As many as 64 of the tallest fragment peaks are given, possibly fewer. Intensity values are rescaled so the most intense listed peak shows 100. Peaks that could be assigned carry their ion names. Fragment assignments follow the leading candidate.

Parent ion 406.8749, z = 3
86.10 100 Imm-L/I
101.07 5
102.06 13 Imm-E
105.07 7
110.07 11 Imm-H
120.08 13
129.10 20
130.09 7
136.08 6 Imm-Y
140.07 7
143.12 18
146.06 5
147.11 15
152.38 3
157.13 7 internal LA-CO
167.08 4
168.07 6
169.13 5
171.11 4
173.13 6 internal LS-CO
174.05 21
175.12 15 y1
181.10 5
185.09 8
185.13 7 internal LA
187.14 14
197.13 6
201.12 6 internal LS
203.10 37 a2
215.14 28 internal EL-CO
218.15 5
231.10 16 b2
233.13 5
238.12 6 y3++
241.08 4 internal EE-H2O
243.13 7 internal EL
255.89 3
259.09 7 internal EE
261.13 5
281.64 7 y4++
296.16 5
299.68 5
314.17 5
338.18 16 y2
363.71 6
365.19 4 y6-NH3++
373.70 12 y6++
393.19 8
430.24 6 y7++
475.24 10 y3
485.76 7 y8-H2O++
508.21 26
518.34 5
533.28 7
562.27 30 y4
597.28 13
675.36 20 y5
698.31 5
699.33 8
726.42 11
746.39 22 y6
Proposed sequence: TEELALSHYR, probability 0.99
PTMs: none | Calculated monoisotopic mass: 1217.6041 Da | Backbone bonds with an ion: 8 of 9 | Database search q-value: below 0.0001 | Source protein: Spermatogenesis-defective protein 39 homolog (VIPAS39, A5D796) | Position in protein: 238-247 | Organism: Bos taurus | Observed mass: 1217.603 Da | Order taken from the database: T1-E2

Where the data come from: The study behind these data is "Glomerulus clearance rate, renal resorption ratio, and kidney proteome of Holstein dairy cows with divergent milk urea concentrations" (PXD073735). The material is from Bos taurus. Peptides were generated by digestion with trypsin. Data were collected on Q Exactive HF.